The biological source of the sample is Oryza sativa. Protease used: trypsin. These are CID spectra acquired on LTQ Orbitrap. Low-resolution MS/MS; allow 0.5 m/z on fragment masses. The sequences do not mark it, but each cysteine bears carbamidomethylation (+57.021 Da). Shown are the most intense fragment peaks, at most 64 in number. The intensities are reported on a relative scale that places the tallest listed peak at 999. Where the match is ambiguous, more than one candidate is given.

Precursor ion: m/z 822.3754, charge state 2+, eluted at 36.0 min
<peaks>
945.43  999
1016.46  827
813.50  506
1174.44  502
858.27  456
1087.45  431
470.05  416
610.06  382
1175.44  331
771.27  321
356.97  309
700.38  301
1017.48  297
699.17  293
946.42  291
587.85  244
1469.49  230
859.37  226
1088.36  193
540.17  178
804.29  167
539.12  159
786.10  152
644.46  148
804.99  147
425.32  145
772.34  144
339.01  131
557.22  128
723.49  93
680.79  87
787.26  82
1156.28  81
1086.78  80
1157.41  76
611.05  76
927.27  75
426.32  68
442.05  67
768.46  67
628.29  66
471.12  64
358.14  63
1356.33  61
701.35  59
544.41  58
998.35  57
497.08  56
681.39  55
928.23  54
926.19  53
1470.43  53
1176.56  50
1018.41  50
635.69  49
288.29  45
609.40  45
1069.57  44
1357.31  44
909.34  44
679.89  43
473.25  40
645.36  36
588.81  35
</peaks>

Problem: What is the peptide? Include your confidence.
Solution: [-17.0265]-QSSALSAASSACDHIR
Confidence: 0.99

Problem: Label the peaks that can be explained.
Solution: 288.29 y_2, 425.32 y_3, 700.38 y_5, 771.27 y_6, 858.27 y_7, 945.43 y_8, 473.25 y_8 2+, 1016.46 y_9, 1087.45 y_10, 544.41 y_10 2+, 1174.44 y_11, 587.85 y_11 2+, 644.46 y_12 2+, 679.89 y_13 2+, 723.49 y_14 2+, 356.97 b_4, 470.05 b_5, 557.22 b_6, 628.29 b_7, 699.17 b_8, 786.10 b_9, 1356.33 b_14, 1469.49 b_15, 998.35 y_9-H2O, 1069.57 y_10-H2O, 1156.28 y_11-H2O, 339.01 b_4-H2O, 539.12 b_6-H2O, 610.06 b_7-H2O, 681.39 b_8-H2O, 926.19 b_11-H2O, 442.05 a_5, 540.17 y_4 or b_6-NH3, 813.50 prec-H2O 2+, 358.14 b_4 M+1, 471.12 b_5 M+1, 701.35 y_5 M+1, 772.34 y_6 M+1, 787.26 b_9 M+1, 859.37 y_7 M+1, 946.42 y_8 M+1, 1017.48 y_9 M+1, 1088.36 y_10 M+1, 1175.44 y_11 M+1, 1357.31 b_14 M+1, 1470.43 b_15 M+1

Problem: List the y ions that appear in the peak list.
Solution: y2, y3, y5, y6, y7, y8, y9, y10, y11, y12, y13 and y14.

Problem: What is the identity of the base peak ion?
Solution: m/z 945.43 is due to y_8, that is, the last 8 residues (SSACDHIR), charge 1+.